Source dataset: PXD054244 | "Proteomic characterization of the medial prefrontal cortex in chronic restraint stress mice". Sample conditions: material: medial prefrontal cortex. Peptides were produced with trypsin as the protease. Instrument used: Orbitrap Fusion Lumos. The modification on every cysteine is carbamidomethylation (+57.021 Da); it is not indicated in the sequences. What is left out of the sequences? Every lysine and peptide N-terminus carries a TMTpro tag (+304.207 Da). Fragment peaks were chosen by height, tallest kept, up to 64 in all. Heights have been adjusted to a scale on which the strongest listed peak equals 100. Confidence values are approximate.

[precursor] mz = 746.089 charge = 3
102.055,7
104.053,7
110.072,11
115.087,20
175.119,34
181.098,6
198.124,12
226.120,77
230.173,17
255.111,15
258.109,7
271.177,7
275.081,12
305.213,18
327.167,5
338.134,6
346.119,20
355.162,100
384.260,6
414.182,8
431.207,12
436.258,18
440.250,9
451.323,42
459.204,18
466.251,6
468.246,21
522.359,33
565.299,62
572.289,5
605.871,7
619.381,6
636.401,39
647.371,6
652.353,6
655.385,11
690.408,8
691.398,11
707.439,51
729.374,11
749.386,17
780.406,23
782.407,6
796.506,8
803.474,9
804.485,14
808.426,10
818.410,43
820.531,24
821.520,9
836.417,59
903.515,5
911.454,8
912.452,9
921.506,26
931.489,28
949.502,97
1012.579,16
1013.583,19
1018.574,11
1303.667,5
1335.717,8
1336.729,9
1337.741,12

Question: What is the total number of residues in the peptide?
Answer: Residues: 15.

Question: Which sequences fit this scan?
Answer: MEPSSLPQEIIANAK
Confidence in the match: 99%

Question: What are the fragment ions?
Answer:
E immonium	102.055
M immonium	104.053
int(PQ-CO)	198.124
int(PQ)	226.120
int(QE)	258.109
cleaved tag	305.213
int(PQE)	355.162
b1	436.258
y1	451.323
int(LPQE)	468.246
y2	522.359
b2	565.299
y3-NH3	619.381
y3	636.401
y4-NH3	690.408
y4	707.439
b4	749.386
a5	808.426
b5-H2O	818.410
y5	820.531
b5	836.417
a6	921.506
b6-H2O	931.489
b6	949.502
b9	1303.667

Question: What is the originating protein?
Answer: Voltage-dependent R-type calcium channel subunit alpha-1E (Cacna1e, Q61290), residues 1905 to 1919.

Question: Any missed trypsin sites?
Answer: The peptide contains none.